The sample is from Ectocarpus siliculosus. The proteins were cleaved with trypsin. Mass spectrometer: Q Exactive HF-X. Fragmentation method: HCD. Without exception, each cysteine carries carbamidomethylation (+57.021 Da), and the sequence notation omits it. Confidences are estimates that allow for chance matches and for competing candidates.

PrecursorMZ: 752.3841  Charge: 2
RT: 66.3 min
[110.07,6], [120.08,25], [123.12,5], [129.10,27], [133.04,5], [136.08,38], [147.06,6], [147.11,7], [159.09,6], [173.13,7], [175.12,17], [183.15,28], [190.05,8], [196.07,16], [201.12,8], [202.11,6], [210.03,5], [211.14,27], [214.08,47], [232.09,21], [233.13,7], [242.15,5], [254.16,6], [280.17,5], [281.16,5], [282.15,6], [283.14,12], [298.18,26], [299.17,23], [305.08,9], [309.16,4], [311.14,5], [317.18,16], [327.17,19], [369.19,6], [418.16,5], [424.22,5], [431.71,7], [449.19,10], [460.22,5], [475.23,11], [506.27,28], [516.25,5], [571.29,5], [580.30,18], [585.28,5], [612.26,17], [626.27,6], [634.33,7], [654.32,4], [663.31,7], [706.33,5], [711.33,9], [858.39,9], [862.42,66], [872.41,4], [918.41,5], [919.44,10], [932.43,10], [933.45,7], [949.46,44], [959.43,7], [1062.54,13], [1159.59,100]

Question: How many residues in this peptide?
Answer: The peptide has 14 residues.

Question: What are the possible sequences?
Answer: GSSLPLSPMQPSFR
Confidence in the match: high, 99%
Other candidates: none close

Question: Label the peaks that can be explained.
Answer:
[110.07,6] unknown, [120.08,25] F immonium, [123.12,5] unknown, [129.10,27] unknown, [133.04,5] unknown, [136.08,38] unknown, [147.06,6] unknown, [147.11,7] unknown, [159.09,6] unknown, [173.13,7] internal-SL-CO, [175.12,17] y1, [183.15,28] internal-LP-CO, [190.05,8] unknown, [196.07,16] unknown, [201.12,8] internal-SL, [202.11,6] unknown, [210.03,5] unknown, [211.14,27] internal-LP, [214.08,47] b3-H2O, [232.09,21] b3, [233.13,7] unknown, [242.15,5] unknown, [254.16,6] unknown, [280.17,5] internal-SLP-H2O, [281.16,5] unknown, [282.15,6] unknown, [283.14,12] unknown, [298.18,26] internal-SLP, [299.17,23] unknown, [305.08,9] unknown, [309.16,4] unknown, [311.14,5] unknown, [317.18,16] unknown, [327.17,19] b4-H2O, [369.19,6] unknown, [418.16,5] unknown, [424.22,5] b5-H2O, [431.71,7] y7++, [449.19,10] unknown, [460.22,5] internal-QPSF, [475.23,11] y8++, [506.27,28] y4, [516.25,5] unknown, [571.29,5] y10-H2O++, [580.30,18] y10++, [585.28,5] unknown, [612.26,17] unknown, [626.27,6] unknown, [634.33,7] y5, [654.32,4] unknown, [663.31,7] unknown, [706.33,5] unknown, [711.33,9] unknown, [858.39,9] unknown, [862.42,66] y7, [872.41,4] unknown, [918.41,5] unknown, [919.44,10] unknown, [932.43,10] y8-NH3, [933.45,7] unknown, [949.46,44] y8, [959.43,7] unknown, [1062.54,13] y9, [1159.59,100] y10

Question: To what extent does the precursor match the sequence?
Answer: The error is -1.0 ppm, given a calculated m/z of 752.3849.

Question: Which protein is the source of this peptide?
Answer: Ribosomal protein/NADH dehydrogenase domain-containing protein (Esi_0073_0112, D7G6C8), residues 93 to 106.

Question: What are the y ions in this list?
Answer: y1, y4, y5, y7, y8, y9 and y10.

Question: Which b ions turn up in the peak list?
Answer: b3.